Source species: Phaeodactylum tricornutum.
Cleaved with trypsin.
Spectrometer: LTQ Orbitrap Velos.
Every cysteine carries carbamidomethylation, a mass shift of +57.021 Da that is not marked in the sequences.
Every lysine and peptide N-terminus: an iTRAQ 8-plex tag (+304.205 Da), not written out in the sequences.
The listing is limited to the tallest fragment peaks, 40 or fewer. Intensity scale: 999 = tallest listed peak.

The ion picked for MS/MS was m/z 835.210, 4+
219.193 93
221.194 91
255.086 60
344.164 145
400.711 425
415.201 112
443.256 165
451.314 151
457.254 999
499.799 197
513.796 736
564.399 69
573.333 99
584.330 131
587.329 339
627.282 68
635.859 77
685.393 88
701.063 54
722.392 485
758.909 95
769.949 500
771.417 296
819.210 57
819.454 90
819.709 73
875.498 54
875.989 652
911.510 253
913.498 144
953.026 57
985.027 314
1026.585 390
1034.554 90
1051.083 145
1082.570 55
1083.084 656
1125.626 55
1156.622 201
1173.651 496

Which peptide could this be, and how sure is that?
THQELIFPVM[Oxidation]APDPEKNSDIK, probability 0.99

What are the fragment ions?
mz,ion
344.164,PVM[Oxidation] internal
400.711,b4 2+
415.201,PVM[Oxidation]A internal
451.314,y1
457.254,b5 2+
513.796,b6 2+
564.399,y2
584.330,y10 3+
587.329,b7 2+
627.282,PVM[Oxidation]APD internal
635.859,b8 2+
685.393,b9 2+
722.392,y14 3+
758.909,b10 2+
769.949,y8 2+
771.417,y15 3+
819.210,prec-CH4SO 4+
819.454,prec-CH4SO 4+ M+1
819.709,prec-CH4SO 4+ M+2
875.989,y10 2+
911.510,y11 2+
913.498,b5
953.026,y12-CH4SO 2+
985.027,y12 2+
1026.585,b6
1034.554,y13 2+
1051.083,y14-CH4SO 2+
1083.084,y14 2+
1156.622,y15 2+
1173.651,b7

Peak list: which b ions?
b4, b5, b6, b7, b8, b9 and b10.

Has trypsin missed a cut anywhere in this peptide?
1 skipped, after K16.

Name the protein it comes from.
Cytochrome f (petA, A0T0C9), residues 152 to 172.

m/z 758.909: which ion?
The peak at m/z 758.909 is b10 2+: the first 10 residues (THQELIFPVM), charge 2+.